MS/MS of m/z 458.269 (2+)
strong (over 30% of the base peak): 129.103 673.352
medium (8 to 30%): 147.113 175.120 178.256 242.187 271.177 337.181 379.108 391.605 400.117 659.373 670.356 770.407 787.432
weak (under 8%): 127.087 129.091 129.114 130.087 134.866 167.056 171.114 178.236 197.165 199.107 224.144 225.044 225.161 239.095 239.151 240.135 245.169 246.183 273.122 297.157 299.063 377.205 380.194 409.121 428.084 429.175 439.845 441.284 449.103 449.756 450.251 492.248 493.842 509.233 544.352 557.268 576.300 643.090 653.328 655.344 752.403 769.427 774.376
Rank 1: KQDGQLVK
Certainty: 0.99
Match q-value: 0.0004
Observed mass: 914.523 Da
Residues the ladder does not order: G4-Q5
Explained peaks: y1-H2O (129.103), y1 (147.113), y6 (659.373), y7-NH3 (770.407), b6 (670.356), y7 (787.432), prec-NH3(2+) (449.756), y1-NH3 (130.087), b5 (557.268), b7 (769.427), b6-NH3 (653.328), b2-NH3 (240.135), y5 (544.352), b7-NH3 (752.403), y2 (246.183), b2-H2O (239.151)

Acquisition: The sample was taken from Moorella thermoacetica ATCC 39073. Recorded for this sample: strain: ATCC 39073. The digesting enzyme was trypsin. The instrument in this experiment was Orbitrap Fusion Lumos; ions were fragmented by HCD.